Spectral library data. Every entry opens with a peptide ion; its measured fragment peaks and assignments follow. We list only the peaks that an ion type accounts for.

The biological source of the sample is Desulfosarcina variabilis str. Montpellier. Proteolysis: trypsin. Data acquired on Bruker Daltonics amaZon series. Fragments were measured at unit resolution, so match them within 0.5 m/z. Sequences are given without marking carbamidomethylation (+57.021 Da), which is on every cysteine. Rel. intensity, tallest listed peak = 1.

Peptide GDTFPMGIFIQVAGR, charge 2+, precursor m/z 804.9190
303.10 0.163 <y3>, 402.42 0.164 <y4>, 421.17 0.192 <b4>, 530.44 0.258 <y5>, 594.72 0.790 <y11++>,
643.44 0.385 <y6>, 649.23 0.267 <b6>, 668.83 0.368 <y12++>, 790.51 0.873 <y7>, 795.95 0.437 <precursor-H2O++>,
960.50 0.384 <y9>, 966.49 0.155 <b9>, 1079.49 0.156 <b10>, 1091.64 0.119 <y10>, 1188.70 1.000 <y11>,
1207.69 0.183 <b11>, 1306.75 0.122 <b12>, 1377.72 0.174 <b13>
Confidence: almost certain, 99%